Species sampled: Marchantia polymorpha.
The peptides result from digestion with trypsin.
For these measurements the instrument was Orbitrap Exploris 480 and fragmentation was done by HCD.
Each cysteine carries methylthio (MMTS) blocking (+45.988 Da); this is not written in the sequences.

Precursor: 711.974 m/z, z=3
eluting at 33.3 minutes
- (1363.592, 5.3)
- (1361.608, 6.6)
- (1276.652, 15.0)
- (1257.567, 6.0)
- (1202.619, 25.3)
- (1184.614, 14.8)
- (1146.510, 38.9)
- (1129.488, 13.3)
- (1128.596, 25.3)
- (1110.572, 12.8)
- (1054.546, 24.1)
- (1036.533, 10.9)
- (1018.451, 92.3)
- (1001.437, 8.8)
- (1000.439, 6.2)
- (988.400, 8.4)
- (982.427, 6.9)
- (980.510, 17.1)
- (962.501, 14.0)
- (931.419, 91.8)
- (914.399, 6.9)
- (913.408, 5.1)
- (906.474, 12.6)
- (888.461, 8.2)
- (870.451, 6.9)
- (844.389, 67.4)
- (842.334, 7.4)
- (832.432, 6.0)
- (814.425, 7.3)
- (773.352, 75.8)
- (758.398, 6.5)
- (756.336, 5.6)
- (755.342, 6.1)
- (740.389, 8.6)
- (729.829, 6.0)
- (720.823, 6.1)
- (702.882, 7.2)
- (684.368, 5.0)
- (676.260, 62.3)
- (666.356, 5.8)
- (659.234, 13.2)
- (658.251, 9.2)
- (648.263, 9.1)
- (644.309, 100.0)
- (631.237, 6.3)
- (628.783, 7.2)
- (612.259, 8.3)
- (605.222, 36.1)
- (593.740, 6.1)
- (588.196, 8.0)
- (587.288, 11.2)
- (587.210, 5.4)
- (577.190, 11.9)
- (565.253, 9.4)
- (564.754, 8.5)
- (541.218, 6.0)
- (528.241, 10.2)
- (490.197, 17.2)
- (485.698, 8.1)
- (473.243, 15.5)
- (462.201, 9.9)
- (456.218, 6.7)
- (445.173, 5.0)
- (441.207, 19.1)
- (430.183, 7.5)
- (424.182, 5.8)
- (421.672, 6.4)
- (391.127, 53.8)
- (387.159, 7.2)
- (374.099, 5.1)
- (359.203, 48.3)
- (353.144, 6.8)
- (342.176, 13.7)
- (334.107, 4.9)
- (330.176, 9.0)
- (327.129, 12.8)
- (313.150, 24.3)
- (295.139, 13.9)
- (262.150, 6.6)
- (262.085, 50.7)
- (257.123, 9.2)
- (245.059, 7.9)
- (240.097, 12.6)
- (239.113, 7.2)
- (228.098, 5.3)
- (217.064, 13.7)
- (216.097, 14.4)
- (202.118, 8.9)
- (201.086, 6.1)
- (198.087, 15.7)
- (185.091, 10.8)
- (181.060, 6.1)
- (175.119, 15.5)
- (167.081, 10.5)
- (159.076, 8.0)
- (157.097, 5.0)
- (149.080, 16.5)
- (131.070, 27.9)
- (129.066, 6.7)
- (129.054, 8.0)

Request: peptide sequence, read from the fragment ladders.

The uncharged mass of the precursor at m/z 711.974 (3+) is 2132.900 Da.

Series: y; read from: C-terminus; start: water plus a proton (19.018):
y1 175.119: +156.101 = R
y2 262.150: +87.031 = S
y3 359.203: +97.053 = P
y4 473.243: +114.040 = N
y5 587.288: +114.045 = N
y6 644.309: +57.021 = G
y7 773.352: +129.043 = E
y8 844.389: +71.037 = A
y9 931.419: +87.030 = S
y10 1018.451: +87.032 = S
y11 1146.510: +128.059 = Q
y13 1361.608: +215.098 = perhaps N + T, or Q + S (order unknown)
Last y ion to whole peptide (MH+): 772.30 = a gap, left open

b series, read from the N-terminus, beginning at a proton (1.007):
b2 262.085: +261.078 = perhaps M(+15.99) + N (order unknown)
b3 391.127: +129.042 = E
b4 490.197: +99.070 = V
b5 605.222: +115.025 = D
b6 676.260: +71.038 = A
b? 988.400: +312.140 = a gap, left open

Across the two ladders, b 676.260 to the complement of y 1361.608: 97.05 = P

Together the steps give [gap 261.078]EVDAP[gap 215.098]QSSAEGNNPSR, with each open stretch written as its mass.

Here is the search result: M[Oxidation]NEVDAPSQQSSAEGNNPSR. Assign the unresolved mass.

Gap 261.078 -> M[Oxidation]N (261.078)
Gap 215.098 -> SQ (215.091)
The whole peptide comes to 2132.903 Da, against 2132.900 measured.

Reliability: 99%
Matched peaks: int PS-CO = 157.097; int SA = 159.076; int PS-H2O = 167.081; y1 = 175.119; int PS = 185.091; b2-CH4SO = 198.087; int AE = 201.086; int SQ = 216.097; b2-NH3 = 245.059; int QQ = 257.123; b2 = 262.085; y2 = 262.150; int PSQ-H2O = 295.139; int PSQ = 313.150; b3-CH4SO = 327.129; y3-NH3 = 342.176; y3 = 359.203; b3-NH3 = 374.099; b3 = 391.127; int PSQQ = 441.207; y4-NH3 = 456.218; a4 = 462.201; y4 = 473.243; b4 = 490.197; int PSQQS = 528.241; y11-H2O 2+ = 564.754; y11-H2O 2+ isotope = 565.253; b5-H2O = 587.210; y5 = 587.288; b5-NH3 = 588.196; b5 = 605.222; b6-CH4SO = 612.259; y12-H2O 2+ = 628.783; y6 = 644.309; a6 = 648.263; b6-H2O = 658.251; b6-NH3 = 659.234; b6 = 676.260; y14-H2O 2+ = 720.823; y14 2+ = 729.829; y7-H2O = 755.342; y7 = 773.352; b8-H2O = 842.334; y8 = 844.389; y9-H2O = 913.408; y9-NH3 = 914.399; y9 = 931.419; b9 = 988.400; y10-H2O = 1000.439; y10 = 1018.451; y11-NH3 = 1129.488; y11 = 1146.510; y13 = 1361.608